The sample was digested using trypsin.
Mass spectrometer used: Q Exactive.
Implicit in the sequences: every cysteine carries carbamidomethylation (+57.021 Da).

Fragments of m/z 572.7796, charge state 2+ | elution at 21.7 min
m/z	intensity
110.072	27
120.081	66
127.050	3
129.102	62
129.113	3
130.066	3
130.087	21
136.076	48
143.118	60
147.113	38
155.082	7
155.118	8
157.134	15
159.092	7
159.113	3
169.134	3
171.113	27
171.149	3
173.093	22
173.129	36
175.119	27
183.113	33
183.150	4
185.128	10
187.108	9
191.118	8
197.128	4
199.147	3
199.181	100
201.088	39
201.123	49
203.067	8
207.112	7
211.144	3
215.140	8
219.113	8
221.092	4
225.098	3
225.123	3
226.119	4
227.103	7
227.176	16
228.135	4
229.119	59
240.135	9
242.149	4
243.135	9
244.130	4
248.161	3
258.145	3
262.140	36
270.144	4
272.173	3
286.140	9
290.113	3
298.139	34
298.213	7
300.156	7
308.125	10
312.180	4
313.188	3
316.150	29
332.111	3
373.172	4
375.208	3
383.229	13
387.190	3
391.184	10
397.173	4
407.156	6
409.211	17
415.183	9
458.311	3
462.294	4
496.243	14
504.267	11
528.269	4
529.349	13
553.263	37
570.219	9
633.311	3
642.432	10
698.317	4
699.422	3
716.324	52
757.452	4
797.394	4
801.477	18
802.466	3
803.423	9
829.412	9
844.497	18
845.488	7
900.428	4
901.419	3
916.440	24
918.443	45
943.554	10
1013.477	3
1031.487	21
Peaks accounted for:
- imm F, 120.081
- y1-H2O, 129.102
- y1-NH3, 130.087
- imm Y, 136.076
- y1, 147.113
- a2, 201.123
- b2, 229.119
- y2-H2O, 244.130
- y2, 262.140
- int(YGS-H2O), 290.113
- b3-H2O, 298.139
- int(YGS), 308.125
- b3, 316.150
- int(GSFD), 407.156
- y3, 409.211
- y4, 496.243
- y5, 553.263
- y6-H2O, 698.317
- y6, 716.324
- y7, 829.412
- y8, 916.440
Top hit: LDSIYGSFDK 99%
Chemical formula: C52H77N11O18
Error: -0.1 ppm
Matched intensity: 42%
Bond coverage: 8 of 9
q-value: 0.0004
Neutral mass: 1143.545 Da